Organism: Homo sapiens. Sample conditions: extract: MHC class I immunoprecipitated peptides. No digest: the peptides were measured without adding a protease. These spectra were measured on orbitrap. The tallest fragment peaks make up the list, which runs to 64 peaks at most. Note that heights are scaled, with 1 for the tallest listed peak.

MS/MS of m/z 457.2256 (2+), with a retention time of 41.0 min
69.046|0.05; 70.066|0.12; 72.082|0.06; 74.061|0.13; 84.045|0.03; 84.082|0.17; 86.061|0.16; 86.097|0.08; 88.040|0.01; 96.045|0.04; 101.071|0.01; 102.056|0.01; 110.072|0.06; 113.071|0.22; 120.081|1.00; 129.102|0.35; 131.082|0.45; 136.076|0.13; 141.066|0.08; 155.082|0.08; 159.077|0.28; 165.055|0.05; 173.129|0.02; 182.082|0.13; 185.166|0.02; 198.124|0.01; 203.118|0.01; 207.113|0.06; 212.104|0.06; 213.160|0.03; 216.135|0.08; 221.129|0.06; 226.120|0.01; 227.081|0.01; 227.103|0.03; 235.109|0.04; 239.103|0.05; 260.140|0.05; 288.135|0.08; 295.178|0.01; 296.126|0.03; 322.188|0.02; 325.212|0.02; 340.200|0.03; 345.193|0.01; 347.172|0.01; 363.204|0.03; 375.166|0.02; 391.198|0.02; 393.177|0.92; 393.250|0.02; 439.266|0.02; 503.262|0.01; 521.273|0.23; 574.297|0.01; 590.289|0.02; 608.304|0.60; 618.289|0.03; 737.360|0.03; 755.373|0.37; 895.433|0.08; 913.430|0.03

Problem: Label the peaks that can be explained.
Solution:
y1 +Y: 182.08
y2 +G: 239.10
y3 +G: 296.13
y6 +SKP: 608.30
y7 +F: 755.37
b2 +GT: 159.08
b4 +FS: 393.18
b5 +K: 521.27
y7-18: 737.36
b2-18: 141.07
b3-18: 288.14
b4-18: 375.17
b5-18: 503.26
a2: 131.08
int(PG): 155.08
int(SK-18): 198.12
int(FS-28): 207.11
int(PGG): 212.10
int(SK): 216.14
int(FS): 235.11
int(KPGG): 340.20
int(FSK-18): 345.19
int(FSK): 363.20
Imm-P: 70.07
Imm-T: 74.06
Imm-K-17: 84.08
Imm-F: 120.08
Imm-Y: 136.08

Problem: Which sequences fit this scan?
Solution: GTFSKPGGY (almost certain, 99%)

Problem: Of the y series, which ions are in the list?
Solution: y1, y2, y3, y6 and y7.

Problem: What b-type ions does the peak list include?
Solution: b2, b4 and b5.